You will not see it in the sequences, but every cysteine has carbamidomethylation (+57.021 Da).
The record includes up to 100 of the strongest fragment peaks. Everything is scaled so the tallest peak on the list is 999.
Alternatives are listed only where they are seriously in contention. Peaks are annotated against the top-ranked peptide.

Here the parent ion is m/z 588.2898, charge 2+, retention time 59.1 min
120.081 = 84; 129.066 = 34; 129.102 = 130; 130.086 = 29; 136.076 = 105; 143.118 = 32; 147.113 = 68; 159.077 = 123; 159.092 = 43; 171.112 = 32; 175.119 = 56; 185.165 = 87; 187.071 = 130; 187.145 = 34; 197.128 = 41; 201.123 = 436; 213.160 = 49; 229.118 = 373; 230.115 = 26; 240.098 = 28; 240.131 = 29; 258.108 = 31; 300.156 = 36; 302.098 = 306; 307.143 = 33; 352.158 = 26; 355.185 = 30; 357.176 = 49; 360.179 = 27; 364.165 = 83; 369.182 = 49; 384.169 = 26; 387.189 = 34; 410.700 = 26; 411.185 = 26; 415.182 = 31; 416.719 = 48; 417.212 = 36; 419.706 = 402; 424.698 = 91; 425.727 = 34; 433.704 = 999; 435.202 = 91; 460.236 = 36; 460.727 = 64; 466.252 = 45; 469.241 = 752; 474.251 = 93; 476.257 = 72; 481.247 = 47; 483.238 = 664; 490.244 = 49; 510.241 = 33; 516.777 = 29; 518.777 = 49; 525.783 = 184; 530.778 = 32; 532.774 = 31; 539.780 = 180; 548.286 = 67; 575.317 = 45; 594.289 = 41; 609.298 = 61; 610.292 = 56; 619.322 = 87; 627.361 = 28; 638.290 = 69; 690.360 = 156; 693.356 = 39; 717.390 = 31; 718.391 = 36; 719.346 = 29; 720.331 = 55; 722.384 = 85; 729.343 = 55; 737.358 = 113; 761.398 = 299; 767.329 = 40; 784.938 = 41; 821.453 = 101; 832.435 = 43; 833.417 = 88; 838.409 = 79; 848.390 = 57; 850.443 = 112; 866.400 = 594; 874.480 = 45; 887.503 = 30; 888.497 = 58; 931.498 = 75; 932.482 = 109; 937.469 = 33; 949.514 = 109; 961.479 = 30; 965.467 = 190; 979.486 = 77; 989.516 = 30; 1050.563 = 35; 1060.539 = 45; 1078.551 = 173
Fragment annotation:
147.113 y1
307.143 y2
364.165 y3
435.202 y4
548.286 y5
619.322 y6
690.360 y7
761.398 y8
874.480 y9
989.516 y10
1060.539 y11
530.778 y11++
187.071 b2
302.098 b3
415.182 b4
129.102 y1-H2O
130.086 y1-NH3
159.077 a2
387.189 a4
Candidate sequences:
#1 DADIAAALAGCK (99%)
Formula: C48H82N14O18S
Explained intensity: 18%
Bond coverage: 11 of 11
Protein's organism: Dicentrarchus labrax
Neutral mass: 1174.565 Da
Order not fixed by the main ion series: none

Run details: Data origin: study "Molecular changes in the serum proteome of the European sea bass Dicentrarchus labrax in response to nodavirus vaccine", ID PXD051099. Sample from Dicentrarchus labrax. Experimental condition: material: blood serum. Proteins were proteolysed with trypsin. Run on Orbitrap Exploris 480.